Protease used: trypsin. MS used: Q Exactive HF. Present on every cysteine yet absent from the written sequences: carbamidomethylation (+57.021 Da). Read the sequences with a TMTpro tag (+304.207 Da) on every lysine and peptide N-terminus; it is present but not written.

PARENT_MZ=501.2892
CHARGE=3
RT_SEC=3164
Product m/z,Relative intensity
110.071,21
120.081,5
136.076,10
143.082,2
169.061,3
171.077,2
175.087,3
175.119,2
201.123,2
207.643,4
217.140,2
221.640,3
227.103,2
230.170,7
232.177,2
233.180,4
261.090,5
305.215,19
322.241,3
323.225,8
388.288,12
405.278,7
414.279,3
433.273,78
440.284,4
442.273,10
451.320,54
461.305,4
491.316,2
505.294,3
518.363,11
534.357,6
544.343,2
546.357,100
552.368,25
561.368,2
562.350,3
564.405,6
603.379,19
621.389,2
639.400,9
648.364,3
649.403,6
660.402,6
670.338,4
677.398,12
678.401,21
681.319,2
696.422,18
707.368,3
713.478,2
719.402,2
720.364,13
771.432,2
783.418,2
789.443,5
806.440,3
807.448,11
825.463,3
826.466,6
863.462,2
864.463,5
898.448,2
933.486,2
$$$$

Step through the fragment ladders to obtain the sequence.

The precursor's neutral mass is 1500.846 Da, given m/z 501.2892 and charge 3+.

y series, reading in from the C-terminus, initial value water plus a proton (19.018):
y1 451.320: +432.302 = K(+304.21)
y2 552.368: +101.048 = T
y3 639.400: +87.032 = S
y4 696.422: +57.022 = G
y5 825.463: +129.041 = E
Gap from the last y ion to MH+: 676.39 = a gap that this step does not resolve

b ladder, read from the N-terminal end, beginning with a proton (1.007):
b1 433.273: +432.266 = Q with the terminal +304.21
b2 546.357: +113.084 = L/I
b3 677.398: +131.041 = M
b4 806.440: +129.042 = E
b5 863.462: +57.022 = G
Remainder from the last b ion to MH+ minus water: 620.38 = a gap that this step does not resolve

The assignment is QLMEGSTK, and calculation gives its mass as 1500.847 Da. The mass differences alone cannot distinguish L from I.

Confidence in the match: very high, 99%
Fragment annotation: ME internal at 261.090 | cleaved tag at 305.215 | a1 at 405.278 | b1 at 433.273 | y1 at 451.320 | a2 at 518.363 | y2-H2O at 534.357 | b2 at 546.357 | y2 at 552.368 | y3-H2O at 621.389 | y3 at 639.400 | a3 at 649.403 | b3 at 677.398 | y4 at 696.422 | b4 at 806.440 | y5-H2O at 807.448 | y5 at 825.463 | b5 at 863.462